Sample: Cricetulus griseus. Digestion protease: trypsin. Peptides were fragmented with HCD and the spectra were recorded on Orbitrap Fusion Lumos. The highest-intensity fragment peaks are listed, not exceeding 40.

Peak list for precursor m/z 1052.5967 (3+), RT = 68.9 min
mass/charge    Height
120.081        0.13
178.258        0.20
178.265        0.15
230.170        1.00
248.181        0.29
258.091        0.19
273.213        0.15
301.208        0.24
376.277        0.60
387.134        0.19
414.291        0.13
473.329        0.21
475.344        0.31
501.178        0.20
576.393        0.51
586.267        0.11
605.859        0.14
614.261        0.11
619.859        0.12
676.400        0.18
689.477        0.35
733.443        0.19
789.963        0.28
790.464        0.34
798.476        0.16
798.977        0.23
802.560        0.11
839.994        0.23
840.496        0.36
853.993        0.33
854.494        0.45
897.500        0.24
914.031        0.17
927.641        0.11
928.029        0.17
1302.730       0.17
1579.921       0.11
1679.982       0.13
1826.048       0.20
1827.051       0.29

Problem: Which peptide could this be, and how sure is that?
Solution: {"[+229.1629]-ALSQERPQVLLNQFPC[+57.0215]ENLLTVK[+229.1629]": "99%"}

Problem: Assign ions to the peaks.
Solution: 120.081 imm(F), 230.170 tag ion, 258.091 int. PC[+57.0215], 273.213 a1, 301.208 b1, 376.277 y1, 387.134 int. PC[+57.0215]E, 414.291 b2, 473.329 a3, 475.344 y2, 501.178 int. PC[+57.0215]EN, 576.393 y3, 614.261 int. PC[+57.0215]ENL, 619.859 b9 2+, 676.400 b10 2+, 689.477 y4, 789.963 b12 2+, 790.464 b12 2+ isotope, 802.560 y5, 853.993 b13 2+, 854.494 b13 2+ isotope, 897.500 b6-NH3, 1302.730 y9

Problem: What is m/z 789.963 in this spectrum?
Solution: m/z 789.963 is assigned as b12 2+, that is, the first 12 residues (ALSQERPQVLLN), charge 2+.

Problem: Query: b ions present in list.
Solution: b1, b2, b9, b10, b12 and b13.

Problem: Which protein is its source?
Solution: Tubulin tyrosine ligase-like family, member 12 (Ttll12, G3HXU0), residues 357 to 379.

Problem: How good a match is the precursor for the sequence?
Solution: The calculated m/z equals 1052.5932; accordingly, the error equals +3.3 ppm.